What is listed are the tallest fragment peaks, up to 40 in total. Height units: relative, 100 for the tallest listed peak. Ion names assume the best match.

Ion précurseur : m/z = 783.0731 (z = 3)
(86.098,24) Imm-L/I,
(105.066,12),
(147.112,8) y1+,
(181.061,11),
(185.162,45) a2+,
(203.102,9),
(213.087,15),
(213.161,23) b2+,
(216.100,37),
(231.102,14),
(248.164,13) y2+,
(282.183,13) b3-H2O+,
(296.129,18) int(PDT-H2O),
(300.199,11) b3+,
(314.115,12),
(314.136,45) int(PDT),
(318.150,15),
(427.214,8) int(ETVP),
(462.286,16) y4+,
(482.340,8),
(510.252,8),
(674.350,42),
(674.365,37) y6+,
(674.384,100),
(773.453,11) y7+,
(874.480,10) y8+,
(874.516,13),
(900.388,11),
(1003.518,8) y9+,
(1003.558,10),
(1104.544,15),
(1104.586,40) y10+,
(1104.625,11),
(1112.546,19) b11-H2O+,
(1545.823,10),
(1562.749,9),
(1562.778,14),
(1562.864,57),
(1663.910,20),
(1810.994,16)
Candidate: LVSVDSEGQNTITETVPDTITK
Reliability: 0.90
Other contenders: -
Modified residues: none
Monoisotopic mass: 2346.1802 Da
Mass error: +7.3 ppm
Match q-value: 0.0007
Neutral mass: 2346.197 Da
Order not fixed by the main ion series: L1-V2, V4-I12, P17-D18, T19-I20

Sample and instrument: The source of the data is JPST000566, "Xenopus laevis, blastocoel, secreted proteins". The biological source of the sample is Xenopus laevis. NanoLC-MS/MS with miniaturized spray columns on Orbitrap Fusion Lumos, TripleTOF 5600 or Q Exactive. The proteins were cleaved with trypsin.